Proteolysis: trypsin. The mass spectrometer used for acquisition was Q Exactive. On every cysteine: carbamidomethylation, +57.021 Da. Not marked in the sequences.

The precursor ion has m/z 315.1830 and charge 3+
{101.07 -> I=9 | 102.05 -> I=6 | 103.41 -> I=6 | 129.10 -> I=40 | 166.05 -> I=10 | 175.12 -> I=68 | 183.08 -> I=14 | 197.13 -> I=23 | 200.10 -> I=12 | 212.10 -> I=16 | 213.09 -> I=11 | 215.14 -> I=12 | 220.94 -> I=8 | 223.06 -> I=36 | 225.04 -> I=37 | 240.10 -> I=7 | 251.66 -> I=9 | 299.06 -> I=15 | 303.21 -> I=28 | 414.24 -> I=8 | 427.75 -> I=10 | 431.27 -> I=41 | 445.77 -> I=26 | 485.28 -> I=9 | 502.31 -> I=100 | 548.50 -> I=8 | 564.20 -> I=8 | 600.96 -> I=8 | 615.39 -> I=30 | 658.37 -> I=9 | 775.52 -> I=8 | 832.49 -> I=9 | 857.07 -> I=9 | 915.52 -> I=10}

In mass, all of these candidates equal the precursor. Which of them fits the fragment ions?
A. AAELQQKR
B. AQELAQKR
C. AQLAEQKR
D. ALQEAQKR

Which one? B, AQELAQKR. The counts of b and y ions that match are 3 for A, 7 for B, 4 for C and 5 for D.

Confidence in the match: almost certain, 99%
Ions assigned:
101.07	imm Q
102.05	imm E
175.12	y1
183.08	b2-NH3
200.10	b2
251.66	y4 2+
303.21	y2
414.24	y3-NH3
427.75	y7-H2O 2+
431.27	y3
485.28	y4-NH3
502.31	y4
615.39	y5